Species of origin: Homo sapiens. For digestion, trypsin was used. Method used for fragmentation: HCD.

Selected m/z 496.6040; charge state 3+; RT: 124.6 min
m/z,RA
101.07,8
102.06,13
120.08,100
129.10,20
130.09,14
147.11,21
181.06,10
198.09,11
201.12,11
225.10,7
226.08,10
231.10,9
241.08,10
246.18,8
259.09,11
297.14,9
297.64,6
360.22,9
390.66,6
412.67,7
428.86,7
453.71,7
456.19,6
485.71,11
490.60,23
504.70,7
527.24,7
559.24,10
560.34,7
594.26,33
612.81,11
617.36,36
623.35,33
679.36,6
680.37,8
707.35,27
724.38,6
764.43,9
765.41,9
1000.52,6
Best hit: QNPRDLFGSLNVK (prob. 0.99)
Mods: none
Formula: C65H106N20O20
Calculated monoisotopic mass: 1486.7892 Da
Share of listed intensity explained: 72%
Source protein: Lipid transferase CIDEB (CIDEB, Q9UHD4)
Protein's organism: Homo sapiens
Neutral mass: 1486.790 Da
What each peak is: [(120.08, "F immonium"), (617.36, "y6"), (594.26, "b5-NH3"), (623.35, "y11 2+"), (707.35, "b6-NH3"), (490.60, "p-H2O 3+"), (147.11, "y1"), (129.10, "y1-H2O"), (130.09, "y1-NH3"), (201.12, "int(SL)"), (612.81, "b11-H2O 2+"), (226.08, "b2-NH3"), (297.14, "b5-H2O 2+"), (764.43, "y7"), (360.22, "y3"), (101.07, "a1"), (246.18, "y2"), (680.37, "y12 2+"), (225.10, "b2-H2O"), (560.34, "y5"), (297.64, "b5-NH3 2+")]